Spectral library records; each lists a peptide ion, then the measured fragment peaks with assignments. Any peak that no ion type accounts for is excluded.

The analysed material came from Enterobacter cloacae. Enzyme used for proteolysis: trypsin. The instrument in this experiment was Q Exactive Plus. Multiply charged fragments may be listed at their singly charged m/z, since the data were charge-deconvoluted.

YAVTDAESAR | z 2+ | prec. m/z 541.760
84.045   0.06 immonium E-H2O,
102.056   0.04 immonium E,
112.088   0.04 immonium R-NH3,
136.076   0.79 immonium Y,
143.119   0.11 int AV-CO,
158.093   0.05 y1-NH3,
171.113   0.18 int AV,
173.092   0.04 int AE-CO,
173.128   0.07 int VT-CO,
175.120   0.28 y1,
201.088   0.04 int AE,
201.125   0.07 int VT,
207.114   0.62 a2,
235.108   0.68 b2,
246.158   0.04 y2,
333.190   0.10 y3,
334.179   0.03 b3,
462.232   0.06 y4,
533.266   0.33 y5,
648.297   0.38 y6,
749.347   1.00 y7,
830.404   0.03 y8-H2O,
848.414   0.59 y8,
919.452   0.23 y9
Confidence: confident, 99%

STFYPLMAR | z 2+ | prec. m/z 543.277
175.119   0.23 y1,
189.087   0.06 b2,
318.146   0.24 b3-H2O,
336.155   0.05 b3,
587.335   1.00 y5,
750.400   0.31 y6,
897.468   0.34 y7
Confidence: confident, 99%

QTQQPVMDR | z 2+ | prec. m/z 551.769
84.045   0.09 immonium Q-NH3,
101.072   0.20 a1,
175.119   0.21 y1,
202.119   0.03 a2,
212.103   0.13 b2-H2O,
213.088   0.04 b2-NH3,
230.114   0.07 b2,
257.125   0.03 int QQ,
290.147   0.04 y2,
340.162   0.06 b3-H2O,
341.145   0.09 b3-NH3,
358.173   0.08 b3,
364.181   0.02 y6-H2O^2+,
404.159   0.02 y3-NH3,
421.187   0.11 y3,
468.221   0.04 b4-H2O,
469.209   0.03 b4-NH3,
520.255   0.06 y4,
600.282   0.02 y5-NH3,
617.309   1.00 y5,
727.351   0.03 y6-H2O,
728.344   0.09 y6-NH3,
745.367   0.16 y6,
855.411   0.04 y7-H2O,
856.399   0.07 y7-NH3,
873.427   0.18 y7,
974.483   0.05 y8
Confidence: confident, 99%